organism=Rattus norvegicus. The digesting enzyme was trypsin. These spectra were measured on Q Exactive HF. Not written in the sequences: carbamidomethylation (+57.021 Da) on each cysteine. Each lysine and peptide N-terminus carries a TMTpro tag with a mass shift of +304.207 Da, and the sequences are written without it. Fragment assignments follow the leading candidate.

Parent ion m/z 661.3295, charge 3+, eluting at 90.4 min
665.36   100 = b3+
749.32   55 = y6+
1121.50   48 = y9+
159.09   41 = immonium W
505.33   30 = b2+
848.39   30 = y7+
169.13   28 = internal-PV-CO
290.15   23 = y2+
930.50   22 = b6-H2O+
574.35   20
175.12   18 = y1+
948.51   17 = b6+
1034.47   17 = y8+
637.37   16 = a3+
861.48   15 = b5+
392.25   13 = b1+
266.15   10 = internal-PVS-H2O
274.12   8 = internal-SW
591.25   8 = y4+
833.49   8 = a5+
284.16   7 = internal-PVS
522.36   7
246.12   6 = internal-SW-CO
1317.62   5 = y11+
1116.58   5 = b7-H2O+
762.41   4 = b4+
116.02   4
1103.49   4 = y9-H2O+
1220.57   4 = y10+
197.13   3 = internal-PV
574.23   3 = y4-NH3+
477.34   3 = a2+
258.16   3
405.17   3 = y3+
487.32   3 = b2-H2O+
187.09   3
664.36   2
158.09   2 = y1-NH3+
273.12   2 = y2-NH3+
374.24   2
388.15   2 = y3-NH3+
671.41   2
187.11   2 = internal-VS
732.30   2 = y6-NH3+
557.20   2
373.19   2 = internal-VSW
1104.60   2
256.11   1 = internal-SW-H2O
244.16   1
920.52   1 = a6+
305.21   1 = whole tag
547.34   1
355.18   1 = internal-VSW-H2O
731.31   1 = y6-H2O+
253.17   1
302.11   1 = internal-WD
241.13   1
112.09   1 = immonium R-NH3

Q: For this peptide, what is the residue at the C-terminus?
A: Arginine (R).

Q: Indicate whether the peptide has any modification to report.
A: No reportable modification.

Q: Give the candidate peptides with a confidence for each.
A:
1. SLCPVSWVSAWDDR (0.99)

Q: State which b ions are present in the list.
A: b1, b2, b3, b4, b5 and b6.

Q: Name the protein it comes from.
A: RCG63044 (rCG_63044, A6HV08), residues 20 to 33; it is shared, with other genes numbering 1.